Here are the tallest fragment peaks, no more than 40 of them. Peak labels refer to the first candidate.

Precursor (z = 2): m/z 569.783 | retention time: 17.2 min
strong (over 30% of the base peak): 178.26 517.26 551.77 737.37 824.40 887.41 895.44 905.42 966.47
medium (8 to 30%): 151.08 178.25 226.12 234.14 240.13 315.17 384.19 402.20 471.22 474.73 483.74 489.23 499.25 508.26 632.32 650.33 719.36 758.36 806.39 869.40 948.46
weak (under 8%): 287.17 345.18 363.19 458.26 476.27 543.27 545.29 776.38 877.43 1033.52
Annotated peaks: y(2) +KS at 234.14, y(3) +E at 363.19, y(4) +L at 476.27, y(6) +SS at 650.33, y(7) +S at 737.37, y(8) +S at 824.40, y(9) +A at 895.44, y(10) +A at 966.47, y(10)++ at 483.74, b(4) at 315.17, b(5) +S at 402.20, b(6) +S at 489.23, b(9) +SSL at 776.38, b(10) +E at 905.42, b(11) +K at 1033.52, b(11)++ at 517.26, y(3)-H2O at 345.18, y(4)-H2O at 458.26, y(5)-H2O at 545.29, y(6)-H2O at 632.32, y(7)-H2O at 719.36, y(8)-H2O at 806.39, y(9)-H2O at 877.43, y(10)-H2O at 948.46, y(10)-H2O++ at 474.73, b(3)-H2O at 226.12, b(5)-H2O at 384.19, b(6)-H2O at 471.22, b(9)-H2O at 758.36, b(10)-H2O at 887.41, b(11)-H2O++ at 508.26, a(4) at 287.17
Best match: ATAASSSSLEKS - firm
Chemical formula: C45H79N13O21
Theoretical neutral mass: 1137.5513 Da
Explained intensity: 80%
Bond coverage: 9 of 11
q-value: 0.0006

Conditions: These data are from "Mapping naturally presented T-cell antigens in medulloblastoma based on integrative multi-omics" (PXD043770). Taxonomy: Homo sapiens. Recorded for this sample: material: brain tumor tissue; clinical group: medulloblastoma; extract: HLA class I immunoprecipitation (W6/32). The peptides went into the measurement without being digested by a protease. Fragmentation: CID; instrument: Orbitrap Fusion Lumos.